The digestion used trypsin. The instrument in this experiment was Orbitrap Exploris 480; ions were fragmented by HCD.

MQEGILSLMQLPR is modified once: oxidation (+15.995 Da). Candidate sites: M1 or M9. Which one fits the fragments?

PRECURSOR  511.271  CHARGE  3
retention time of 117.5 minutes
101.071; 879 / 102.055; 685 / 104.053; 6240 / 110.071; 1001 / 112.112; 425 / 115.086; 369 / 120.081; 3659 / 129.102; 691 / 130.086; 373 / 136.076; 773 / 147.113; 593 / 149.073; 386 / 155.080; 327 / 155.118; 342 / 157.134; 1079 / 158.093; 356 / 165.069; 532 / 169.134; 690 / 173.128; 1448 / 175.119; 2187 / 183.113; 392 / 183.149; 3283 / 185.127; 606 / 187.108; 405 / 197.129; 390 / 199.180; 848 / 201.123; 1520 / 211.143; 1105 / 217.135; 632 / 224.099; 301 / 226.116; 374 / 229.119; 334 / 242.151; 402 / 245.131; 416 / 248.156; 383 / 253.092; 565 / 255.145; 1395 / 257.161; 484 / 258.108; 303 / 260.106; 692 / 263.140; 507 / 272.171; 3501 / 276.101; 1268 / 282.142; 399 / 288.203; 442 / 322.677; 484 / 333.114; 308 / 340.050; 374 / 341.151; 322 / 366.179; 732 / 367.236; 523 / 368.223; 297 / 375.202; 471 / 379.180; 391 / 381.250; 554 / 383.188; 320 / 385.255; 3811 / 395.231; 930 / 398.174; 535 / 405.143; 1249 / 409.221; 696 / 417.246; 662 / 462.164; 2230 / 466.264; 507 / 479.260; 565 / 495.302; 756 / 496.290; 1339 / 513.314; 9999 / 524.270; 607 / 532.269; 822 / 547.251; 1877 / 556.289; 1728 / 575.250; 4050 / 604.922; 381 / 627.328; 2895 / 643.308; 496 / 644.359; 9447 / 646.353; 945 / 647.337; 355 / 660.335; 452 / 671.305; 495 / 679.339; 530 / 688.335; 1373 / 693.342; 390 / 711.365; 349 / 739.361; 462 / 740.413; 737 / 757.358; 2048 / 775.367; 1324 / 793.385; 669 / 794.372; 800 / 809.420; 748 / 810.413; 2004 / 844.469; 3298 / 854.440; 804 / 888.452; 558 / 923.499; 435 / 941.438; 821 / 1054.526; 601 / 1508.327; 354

Modified at M1: M[Oxidation]QEGILSLMQLPR. The ion evidence from b5 at 575.250, y5 at 644.359 and y7 at 844.469 matches a modified M1 and not a modification on M9.

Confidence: firm
Identified fragments: Imm-Q at 101.071, Imm-E at 102.055, Imm-M at 104.053, y1-NH3 at 158.093, internal LS-CO at 173.128, y1 at 175.119, internal LS-H2O at 183.113, internal LP-CO at 183.149, internal LS at 201.123, internal LP at 211.143, internal LM-CO at 217.135, internal QL at 242.151, internal LM at 245.131, y2-NH3 at 255.145, y4++ at 257.161, internal QE at 258.108, internal MQ at 260.106, y2 at 272.171, b2 at 276.101, y5++ at 322.677, y3-NH3 at 368.223, y3 at 385.255, b3 at 405.143, b4 at 462.164, y4-H2O at 495.302, y4-NH3 at 496.290, y4 at 513.314, a5 at 547.251, b5 at 575.250, y5-NH3 at 627.328, y5 at 644.359, a6 at 660.335, b6-NH3 at 671.305, b6 at 688.335, b7-CH4SO at 711.365, y6-NH3 at 740.413, b7-H2O at 757.358, b7 at 775.367, y7 at 844.469, b8 at 888.452